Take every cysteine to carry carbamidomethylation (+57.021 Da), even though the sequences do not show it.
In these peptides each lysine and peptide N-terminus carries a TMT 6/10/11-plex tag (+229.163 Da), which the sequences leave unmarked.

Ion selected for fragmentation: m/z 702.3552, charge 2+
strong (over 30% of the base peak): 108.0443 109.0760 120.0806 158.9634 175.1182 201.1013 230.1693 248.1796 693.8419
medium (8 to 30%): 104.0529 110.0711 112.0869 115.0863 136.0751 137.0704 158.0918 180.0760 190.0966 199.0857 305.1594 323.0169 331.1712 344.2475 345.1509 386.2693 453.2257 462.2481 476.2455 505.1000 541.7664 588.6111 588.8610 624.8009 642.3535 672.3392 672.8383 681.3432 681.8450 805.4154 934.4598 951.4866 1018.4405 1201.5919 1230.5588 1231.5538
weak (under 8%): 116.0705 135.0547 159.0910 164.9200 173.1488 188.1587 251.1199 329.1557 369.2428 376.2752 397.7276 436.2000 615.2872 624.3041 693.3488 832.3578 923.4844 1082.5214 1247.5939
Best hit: RWSYEMFR [0.99]
Error: -4.3 ppm
Bond coverage: 5 of 7
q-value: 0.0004
Protein: Acetyl-CoA carboxylase 1 (Acaca, Q5SWU9)
Residues: 138-145
Organism: Mus musculus
Order not shown by the fragments: S3-E5
Marked peaks: 175.1182 -> y(1), 453.2257 -> y(3), 832.3578 -> y(6), 1018.4405 -> y(7), 386.2693 -> b(1), 951.4866 -> b(5), 476.2455 -> b(5) 2+, 1082.5214 -> b(6), 541.7664 -> b(6) 2+, 158.0918 -> y(1)-NH3, 305.1594 -> y(2)-NH3, 436.2000 -> y(3)-NH3, 642.3535 -> b(3)-NH3, 805.4154 -> b(4)-NH3, 934.4598 -> b(5)-NH3, 923.4844 -> a(5), 693.3488 -> p-H2O 2+, 693.8419 -> p-NH3 2+, 104.0529 -> immonium M, 112.0869 -> immonium R-NH3, 120.0806 -> immonium F, 136.0751 -> immonium Y, 159.0910 -> immonium W, 230.1693 -> tag ion

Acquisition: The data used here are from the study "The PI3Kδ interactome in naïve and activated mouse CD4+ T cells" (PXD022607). Organism of origin: Mus musculus. The sample: material: CD4+ T cell blasts; extract: streptavidin affinity purification; mixed: p110δ-AviTag vs control pull-down, unstimulated vs TCR-stimulated. Digestion was done with trypsin. Fragmentation: HCD; instrument: Q Exactive Plus.